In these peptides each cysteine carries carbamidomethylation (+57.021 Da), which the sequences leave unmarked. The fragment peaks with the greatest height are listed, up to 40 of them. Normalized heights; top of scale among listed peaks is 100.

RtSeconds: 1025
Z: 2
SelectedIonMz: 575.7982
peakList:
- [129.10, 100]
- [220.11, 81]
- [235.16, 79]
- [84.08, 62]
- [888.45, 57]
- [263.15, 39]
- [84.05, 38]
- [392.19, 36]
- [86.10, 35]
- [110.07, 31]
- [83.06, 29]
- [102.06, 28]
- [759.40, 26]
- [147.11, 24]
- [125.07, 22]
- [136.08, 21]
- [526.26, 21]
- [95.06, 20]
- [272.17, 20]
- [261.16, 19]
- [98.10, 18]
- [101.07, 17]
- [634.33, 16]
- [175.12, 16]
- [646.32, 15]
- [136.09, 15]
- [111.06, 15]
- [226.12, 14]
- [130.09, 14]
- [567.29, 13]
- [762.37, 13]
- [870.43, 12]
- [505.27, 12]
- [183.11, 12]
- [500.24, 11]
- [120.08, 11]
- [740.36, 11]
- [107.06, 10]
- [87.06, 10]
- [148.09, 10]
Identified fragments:
m/z 147.11: y1
m/z 261.16: y2
m/z 646.32: y5
m/z 759.40: y6
m/z 888.45: y7
m/z 263.15: b2
m/z 392.19: b3
m/z 505.27: b4
m/z 634.33: b5
m/z 129.10: y1-H2O
m/z 130.09: y1-NH3
m/z 500.24: y4-NH3
m/z 870.43: y7-H2O
m/z 98.10: a1
m/z 235.16: a2
m/z 567.29: parent-NH3++
m/z 84.05: imm(E-H2O)
m/z 84.08: imm(K-NH3)
m/z 86.10: imm(L/I)
m/z 87.06: imm(N)
m/z 101.07: imm(Q)
m/z 102.06: imm(E)
m/z 110.07: imm(H)
Rank 1: [Delta:H(2)C(2)]-VHELEQQNK [0.70]; or anything else [0.30]

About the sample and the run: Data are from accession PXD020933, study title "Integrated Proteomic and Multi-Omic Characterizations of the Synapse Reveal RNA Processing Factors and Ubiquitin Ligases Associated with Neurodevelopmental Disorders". Species in the dataset: Homo sapiens and Mus musculus. PSD fractionation (sucrose/Triton/deoxycholate) or antibody immunoprecipitation from cortex lysate; SDS-PAGE, gel slices trypsin-digested, peptides extracted, stage-tip desalting; nanoLC (EASY-nLC1200) on Q Exactive Plus Orbitrap. Sample details: strain: hiPSC-derived induced neurons; material: induced neurons; time: 3 weeks; extract: postsynaptic density fraction. Protein digestion was performed with trypsin. Fragmentation technique: HCD.